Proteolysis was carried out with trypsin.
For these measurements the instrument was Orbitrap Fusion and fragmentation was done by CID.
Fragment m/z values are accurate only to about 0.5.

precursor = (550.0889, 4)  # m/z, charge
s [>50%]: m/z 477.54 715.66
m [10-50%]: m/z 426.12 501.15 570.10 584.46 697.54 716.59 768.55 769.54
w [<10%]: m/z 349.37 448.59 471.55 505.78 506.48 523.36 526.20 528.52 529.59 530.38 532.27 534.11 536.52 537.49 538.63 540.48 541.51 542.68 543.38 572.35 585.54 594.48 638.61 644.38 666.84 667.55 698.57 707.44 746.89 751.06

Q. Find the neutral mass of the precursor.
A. Neutral mass = 4 × (m/z − 1.00728) = 2196.326 Da.

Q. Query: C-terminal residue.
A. The residue is lysine (K).

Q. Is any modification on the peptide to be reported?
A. The answer is yes: a TMT 6/10/11-plex tag on the N-terminus and a TMT 6/10/11-plex tag on K17.

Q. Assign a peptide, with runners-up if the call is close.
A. [TMT6plex]-AGLLLAPGHQGPQRPVK[TMT6plex]
Confidence: 0.99
Alternatives: none

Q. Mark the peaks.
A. 477.54 [y11^3+ or y6^2+], 715.66 [y11^2+], 768.55 [b6], 584.46 [b4], 697.54 [b5], 426.12 [y9^3+], 501.15 [y12^3+], 570.10 [y8^2+], 769.54 [b6 isotope], 471.55 [b3], 751.06 [y12^2+], 585.54 [b4 isotope], 698.57 [b5 isotope], 638.61 [y9^2+], 572.35 [y3]

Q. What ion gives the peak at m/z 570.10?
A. Identity of m/z 570.10: y8^2+ - the last 8 residues (QGPQRPVK), charge 2+.

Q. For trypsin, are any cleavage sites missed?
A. There are none.

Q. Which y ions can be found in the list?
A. y3, y8, y9, y11 and y12.

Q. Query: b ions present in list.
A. b3, b4, b5 and b6.